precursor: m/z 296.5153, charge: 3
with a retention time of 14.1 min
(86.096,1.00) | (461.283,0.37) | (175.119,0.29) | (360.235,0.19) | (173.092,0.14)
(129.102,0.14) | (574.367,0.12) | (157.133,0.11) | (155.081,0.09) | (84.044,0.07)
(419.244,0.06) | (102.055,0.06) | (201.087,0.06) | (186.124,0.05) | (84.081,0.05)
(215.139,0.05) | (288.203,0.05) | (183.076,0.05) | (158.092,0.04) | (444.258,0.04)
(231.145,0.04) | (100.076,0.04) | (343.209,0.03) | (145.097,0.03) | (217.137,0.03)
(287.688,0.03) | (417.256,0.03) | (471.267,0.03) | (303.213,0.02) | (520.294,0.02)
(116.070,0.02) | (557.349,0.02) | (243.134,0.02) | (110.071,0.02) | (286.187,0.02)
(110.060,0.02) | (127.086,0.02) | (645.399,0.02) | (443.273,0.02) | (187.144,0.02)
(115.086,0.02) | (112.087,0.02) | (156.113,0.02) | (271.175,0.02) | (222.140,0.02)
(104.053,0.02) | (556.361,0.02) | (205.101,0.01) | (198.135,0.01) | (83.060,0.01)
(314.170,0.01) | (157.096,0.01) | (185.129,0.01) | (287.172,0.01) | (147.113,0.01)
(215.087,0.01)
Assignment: IEALTGKR (99%)
PTMs: none | Theoretical neutral mass: 886.5236 Da | Precursor error: +0.5 ppm | Share of listed intensity explained: 79% | Bond coverage: 6 of 7 | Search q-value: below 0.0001 | Measured neutral mass: 886.524 Da | Stretches of unproven order: I1-E2
What each peak is: 86.096 = L/I immonium; 461.283 = y4; 175.119 = y1; 360.235 = y3; 173.092 = int(EA-CO); 574.367 = y5; 157.133 = int(AL-CO); 84.044 = E-H2O immonium; 102.055 = E immonium; 201.087 = int(EA); 186.124 = int(GK); 84.081 = K-NH3 immonium; 215.139 = a2; 183.076 = int(EA-H2O); 158.092 = y1-NH3; 444.258 = y4-NH3; 231.145 = y4++; 343.209 = y3-NH3; 287.688 = y5++; 303.213 = y2; 243.134 = b2; 286.187 = y2-NH3; 645.399 = y6; 443.273 = y4-H2O; 112.087 = R-NH3 immonium; 222.140 = y4-H2O++; 556.361 = y5-H2O; 314.170 = b3; 185.129 = int(AL); 287.172 = int(TGK)

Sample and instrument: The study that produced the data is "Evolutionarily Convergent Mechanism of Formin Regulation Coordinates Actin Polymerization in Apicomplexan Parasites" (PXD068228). Sample source (organism): Toxoplasma gondii ME49. Recorded for this sample: strain: ME49; extract: in-gel tryptic digest. Proteolysis: trypsin. Mass spectrometer: Orbitrap Eclipse.